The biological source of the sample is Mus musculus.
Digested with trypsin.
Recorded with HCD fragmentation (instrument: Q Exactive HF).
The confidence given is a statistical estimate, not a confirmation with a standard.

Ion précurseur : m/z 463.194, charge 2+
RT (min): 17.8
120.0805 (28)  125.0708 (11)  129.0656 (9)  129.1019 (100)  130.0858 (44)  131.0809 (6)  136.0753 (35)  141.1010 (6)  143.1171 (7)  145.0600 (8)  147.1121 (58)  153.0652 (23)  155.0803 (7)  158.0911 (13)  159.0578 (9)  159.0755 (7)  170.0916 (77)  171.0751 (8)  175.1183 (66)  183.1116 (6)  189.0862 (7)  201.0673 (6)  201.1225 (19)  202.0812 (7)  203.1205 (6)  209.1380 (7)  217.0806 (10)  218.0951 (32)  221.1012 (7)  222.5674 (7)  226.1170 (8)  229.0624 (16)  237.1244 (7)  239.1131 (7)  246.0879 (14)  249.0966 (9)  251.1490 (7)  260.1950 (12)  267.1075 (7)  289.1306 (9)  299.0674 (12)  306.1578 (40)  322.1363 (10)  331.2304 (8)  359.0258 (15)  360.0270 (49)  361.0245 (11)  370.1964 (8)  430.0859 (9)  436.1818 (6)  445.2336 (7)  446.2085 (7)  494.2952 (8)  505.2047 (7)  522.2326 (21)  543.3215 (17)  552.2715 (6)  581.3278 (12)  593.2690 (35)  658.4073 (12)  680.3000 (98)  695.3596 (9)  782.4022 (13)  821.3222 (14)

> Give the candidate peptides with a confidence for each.
NMSASEMR (confident, 99%)

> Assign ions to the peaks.
y1-NH3 158.0911, y1 175.1183, a2 218.0951, b2-NH3 229.0624, b2 246.0879, y2-NH3 289.1306, y2 306.1578, y4-NH3 505.2047, y4 522.2326, y5 593.2690, y6 680.3000

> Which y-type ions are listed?
y1, y2, y4, y5 and y6.

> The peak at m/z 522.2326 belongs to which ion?
The peak at m/z 522.2326 comes from y4, that is, the last 4 residues (SEMR), charge 1+.

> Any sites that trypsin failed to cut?
Missed cleavages: none.